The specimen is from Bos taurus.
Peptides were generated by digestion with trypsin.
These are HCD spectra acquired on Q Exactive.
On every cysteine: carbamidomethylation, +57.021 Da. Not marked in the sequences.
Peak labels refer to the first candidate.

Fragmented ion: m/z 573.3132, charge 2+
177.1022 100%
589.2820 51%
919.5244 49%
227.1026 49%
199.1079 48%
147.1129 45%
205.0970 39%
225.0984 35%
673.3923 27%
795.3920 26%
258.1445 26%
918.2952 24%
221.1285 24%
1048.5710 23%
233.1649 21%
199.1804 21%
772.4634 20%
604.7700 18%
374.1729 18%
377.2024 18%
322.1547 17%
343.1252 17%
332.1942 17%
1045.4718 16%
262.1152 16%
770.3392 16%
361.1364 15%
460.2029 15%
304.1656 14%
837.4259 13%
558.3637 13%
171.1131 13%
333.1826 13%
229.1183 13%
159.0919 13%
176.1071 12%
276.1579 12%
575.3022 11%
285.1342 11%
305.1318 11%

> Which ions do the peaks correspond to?
147.1129 y1 +K, 332.1942 y3 +NA, 558.3637 y5 +II, 673.3923 y6 +D, 772.4634 y7 +V, 919.5244 y8 +F, 1048.5710 y9 +E, 227.1026 b2 +PE, 374.1729 b3 +F, 199.1079 a2

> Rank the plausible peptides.
PEFVDIINAK
How sure: very strong

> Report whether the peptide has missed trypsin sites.
None were missed.

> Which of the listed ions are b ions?
b2 and b3.